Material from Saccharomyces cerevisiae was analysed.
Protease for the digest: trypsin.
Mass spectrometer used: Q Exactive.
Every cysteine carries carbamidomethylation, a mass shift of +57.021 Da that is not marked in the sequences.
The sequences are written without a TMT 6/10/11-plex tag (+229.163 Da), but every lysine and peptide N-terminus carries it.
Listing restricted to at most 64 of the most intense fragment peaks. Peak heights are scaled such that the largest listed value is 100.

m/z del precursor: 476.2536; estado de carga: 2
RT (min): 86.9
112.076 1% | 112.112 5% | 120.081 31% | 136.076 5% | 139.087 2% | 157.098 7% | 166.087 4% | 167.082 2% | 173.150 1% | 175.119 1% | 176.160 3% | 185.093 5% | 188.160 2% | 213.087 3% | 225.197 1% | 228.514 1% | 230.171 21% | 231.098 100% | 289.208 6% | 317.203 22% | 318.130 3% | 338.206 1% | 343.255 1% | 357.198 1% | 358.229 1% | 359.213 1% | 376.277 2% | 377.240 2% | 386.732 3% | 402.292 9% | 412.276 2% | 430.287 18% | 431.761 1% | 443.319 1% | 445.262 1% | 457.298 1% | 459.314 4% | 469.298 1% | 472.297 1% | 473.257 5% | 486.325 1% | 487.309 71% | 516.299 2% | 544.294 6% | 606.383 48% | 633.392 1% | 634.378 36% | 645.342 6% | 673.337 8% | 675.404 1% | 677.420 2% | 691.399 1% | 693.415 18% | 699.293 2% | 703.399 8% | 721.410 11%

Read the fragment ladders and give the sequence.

The precursor m/z of 476.2536 at charge 2+ translates to a neutral mass of 950.493 Da.

b series read N-terminus first; origin at a proton (1.007):
b1 317.203: +316.196 = S with the terminal +229.16
b2 430.287: +113.084 = L/I
b3 487.309: +57.022 = G
b4 634.378: +147.069 = F
b5 721.410: +87.032 = S
From the end of the b ladder to the whole peptide (MH+, less water): 212.08 = a gap consistent with D + P

What the steps support is SLGFS[212.08]; they leave the rest open. L is written for L/I.

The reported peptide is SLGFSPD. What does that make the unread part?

The gap of 212.08 is PD, calculated 212.080.
The peptide's calculated mass is 950.491 Da.

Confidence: probable, 95%
Peak identities: immonium F = 120.081; int. SP-CO = 157.098; int. SP-H2O = 167.082; int. SP = 185.093; y2-H2O = 213.087; cleaved tag = 230.171; y2 = 231.098; a1 = 289.208; b1 = 317.203; y3 = 318.130; a2 = 402.292; b2-H2O = 412.276; b2 = 430.287; a3 = 459.314; b3-H2O = 469.298; b3 = 487.309; a4 = 606.383; b4 = 634.378; a5 = 693.415; b5-H2O = 703.399; b5 = 721.410